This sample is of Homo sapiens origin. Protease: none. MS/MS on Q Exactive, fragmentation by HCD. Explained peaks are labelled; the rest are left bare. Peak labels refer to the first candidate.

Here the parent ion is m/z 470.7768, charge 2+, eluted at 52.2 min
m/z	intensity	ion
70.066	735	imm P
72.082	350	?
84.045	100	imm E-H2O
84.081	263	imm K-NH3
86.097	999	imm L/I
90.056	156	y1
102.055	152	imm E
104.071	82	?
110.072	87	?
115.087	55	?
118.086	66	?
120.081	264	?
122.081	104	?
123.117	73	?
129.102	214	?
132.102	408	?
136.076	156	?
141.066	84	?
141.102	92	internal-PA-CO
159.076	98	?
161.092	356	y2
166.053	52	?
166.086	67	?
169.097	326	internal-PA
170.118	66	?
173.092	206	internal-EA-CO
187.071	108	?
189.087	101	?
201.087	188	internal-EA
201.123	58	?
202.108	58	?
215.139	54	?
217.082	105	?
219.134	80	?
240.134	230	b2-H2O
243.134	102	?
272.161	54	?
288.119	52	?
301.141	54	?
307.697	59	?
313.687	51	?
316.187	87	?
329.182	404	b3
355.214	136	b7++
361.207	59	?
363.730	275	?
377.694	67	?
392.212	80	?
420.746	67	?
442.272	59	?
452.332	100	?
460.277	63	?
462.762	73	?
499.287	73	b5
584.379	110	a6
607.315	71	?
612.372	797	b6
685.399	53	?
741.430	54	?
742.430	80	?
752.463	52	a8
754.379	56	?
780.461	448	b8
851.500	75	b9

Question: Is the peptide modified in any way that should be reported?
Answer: Modifications to report: none.

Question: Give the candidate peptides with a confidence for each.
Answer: KEALGIPAAA 0.99

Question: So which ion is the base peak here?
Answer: The m/z 86.097 peak is imm L/I, meaning the immonium ion of leucine or isoleucine.